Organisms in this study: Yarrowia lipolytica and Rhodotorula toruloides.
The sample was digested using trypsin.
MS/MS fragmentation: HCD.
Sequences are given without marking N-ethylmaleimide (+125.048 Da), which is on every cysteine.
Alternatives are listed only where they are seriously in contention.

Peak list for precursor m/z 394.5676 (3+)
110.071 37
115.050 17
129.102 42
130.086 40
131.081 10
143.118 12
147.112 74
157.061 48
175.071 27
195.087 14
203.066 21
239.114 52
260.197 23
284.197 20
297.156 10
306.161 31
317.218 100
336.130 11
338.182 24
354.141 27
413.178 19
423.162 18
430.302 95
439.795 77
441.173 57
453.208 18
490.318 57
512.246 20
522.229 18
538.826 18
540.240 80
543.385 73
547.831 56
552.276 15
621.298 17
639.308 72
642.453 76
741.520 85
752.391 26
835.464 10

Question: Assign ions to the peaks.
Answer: 147.112 = y1 +K, 260.197 = y2 +L, 317.218 = y3 +G, 430.302 = y4 +L, 543.385 = y5 +L, 642.453 = y6 +V, 741.520 = y7 +V, 439.795 = y8²⁺ +H, 490.318 = y9²⁺ +T, 547.831 = y10²⁺ +D, 203.066 = b2 +SD, 441.173 = b4 +TH, 540.240 = b5 +V, 639.308 = b6 +V, 752.391 = b7 +L, 129.102 = y1-H2O, 130.086 = y1-NH3, 538.826 = y10-H2O²⁺, 423.162 = b4-H2O, 522.229 = b5-H2O, 621.298 = b6-H2O, 175.071 = a2, 413.178 = a4, 512.246 = a5, 239.114 = internal TH, 284.197 = internal LLG, 336.130 = internal DTH-H2O, 338.182 = internal THV, 354.141 = internal DTH, 453.208 = internal DTHV, 110.071 = imm(H)

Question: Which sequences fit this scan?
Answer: SDTHVVLLGLK
Probability: 99%

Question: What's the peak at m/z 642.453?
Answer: The annotation at m/z 642.453 is y6, which stands for the last 6 residues (VLLGLK), charge 1+.

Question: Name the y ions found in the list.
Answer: y1, y2, y3, y4, y5, y6, y7, y8, y9 and y10.